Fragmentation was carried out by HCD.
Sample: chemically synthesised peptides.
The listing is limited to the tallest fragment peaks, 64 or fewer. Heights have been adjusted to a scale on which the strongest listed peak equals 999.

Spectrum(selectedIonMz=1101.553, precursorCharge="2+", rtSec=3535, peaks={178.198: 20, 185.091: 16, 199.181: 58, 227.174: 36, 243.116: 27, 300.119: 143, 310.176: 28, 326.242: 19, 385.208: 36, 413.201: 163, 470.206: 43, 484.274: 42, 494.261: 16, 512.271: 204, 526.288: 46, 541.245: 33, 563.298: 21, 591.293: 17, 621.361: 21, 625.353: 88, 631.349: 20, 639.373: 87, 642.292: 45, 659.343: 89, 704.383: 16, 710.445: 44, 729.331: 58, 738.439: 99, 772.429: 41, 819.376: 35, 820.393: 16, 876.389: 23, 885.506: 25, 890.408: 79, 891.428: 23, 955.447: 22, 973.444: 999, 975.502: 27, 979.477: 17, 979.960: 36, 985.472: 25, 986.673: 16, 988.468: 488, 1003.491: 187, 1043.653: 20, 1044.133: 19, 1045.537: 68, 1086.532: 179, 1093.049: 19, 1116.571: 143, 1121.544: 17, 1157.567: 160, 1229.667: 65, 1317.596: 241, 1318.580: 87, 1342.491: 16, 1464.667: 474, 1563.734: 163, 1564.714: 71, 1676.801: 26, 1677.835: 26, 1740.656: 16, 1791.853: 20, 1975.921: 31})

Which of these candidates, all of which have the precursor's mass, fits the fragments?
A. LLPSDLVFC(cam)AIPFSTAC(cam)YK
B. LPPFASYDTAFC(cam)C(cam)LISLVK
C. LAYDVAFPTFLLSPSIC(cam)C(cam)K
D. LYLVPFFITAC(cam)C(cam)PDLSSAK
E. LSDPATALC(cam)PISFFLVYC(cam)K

Option A. Matched fragment ions of the b and y series: 24 for A, 2 for B, 0 for C, 0 for D and 2 for E.

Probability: 0.99
Explained peaks:
* 973.444 = y8
* 988.468 = y17++
* 1464.667 = y12
* 1317.596 = y11
* 512.271 = int(PSDLV)
* 1086.532 = y9
* 413.201 = int(LPSD)
* 1563.734 = y13
* 1157.567 = y10
* 1116.571 = b10
* 300.119 = int(PSD)
* 738.439 = b7
* 659.343 = int(PSDLVF)
* 639.373 = b6
* 1045.537 = b9
* 1229.667 = b11
* 199.181 = a2
* 729.331 = y6
* 526.288 = b5
* 642.292 = y5
* 710.445 = a7
* 470.206 = y3
* 979.960 = y17-NH3++
* 227.174 = b2
* 541.245 = y4
* 1975.921 = y17
* 310.176 = y2
* 1676.801 = y14
* 885.506 = b8
* 876.389 = y7
* 621.361 = b6-H2O
* 1791.853 = y15
* 1093.049 = prec-NH3++
* 185.091 = int(PS)